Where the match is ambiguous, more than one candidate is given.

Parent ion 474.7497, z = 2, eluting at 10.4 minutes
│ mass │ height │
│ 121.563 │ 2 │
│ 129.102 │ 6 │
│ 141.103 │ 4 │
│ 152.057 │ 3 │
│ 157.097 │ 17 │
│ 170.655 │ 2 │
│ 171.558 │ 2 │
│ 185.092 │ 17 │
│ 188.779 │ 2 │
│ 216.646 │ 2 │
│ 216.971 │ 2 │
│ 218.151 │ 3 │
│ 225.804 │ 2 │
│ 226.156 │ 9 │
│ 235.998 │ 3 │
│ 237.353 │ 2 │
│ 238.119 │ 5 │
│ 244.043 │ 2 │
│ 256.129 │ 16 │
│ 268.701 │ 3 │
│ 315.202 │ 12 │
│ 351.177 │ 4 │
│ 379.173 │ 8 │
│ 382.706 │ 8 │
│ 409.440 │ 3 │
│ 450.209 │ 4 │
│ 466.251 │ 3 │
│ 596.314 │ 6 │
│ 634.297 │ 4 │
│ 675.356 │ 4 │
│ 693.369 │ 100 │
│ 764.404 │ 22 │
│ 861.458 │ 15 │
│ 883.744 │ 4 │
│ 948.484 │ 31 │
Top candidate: SPAPSGHPKA (0.99)
Mods: none
Formula: C41H65N13O13
Precursor mass error: +2.5 ppm
Backbone bonds with an ion: 6 of 9
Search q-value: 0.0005
Organism: Homo sapiens
Order taken from the database: S5-H7, K9-A10
Fragment annotation: 157.097 [a2], 185.092 [b2], 218.151 [y2], 226.156 [internal-PK], 238.119 [b3-H2O], 256.129 [b3], 315.202 [y3], 379.173 [internal-PSGH], 382.706 [y8++], 596.314 [y6], 634.297 [b7], 675.356 [y7-H2O], 693.369 [y7], 764.404 [y8], 861.458 [y9], 948.484 [p]

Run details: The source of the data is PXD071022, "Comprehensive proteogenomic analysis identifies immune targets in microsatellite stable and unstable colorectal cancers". Sample: Homo sapiens. The sample: material: primary tumor tissue (large intestine); clinical group: mucinous adenocarcinoma; extract: HLA class I peptides (W6/32 immunoprecipitation). Digestion enzyme: none used. Run on Orbitrap Ascend.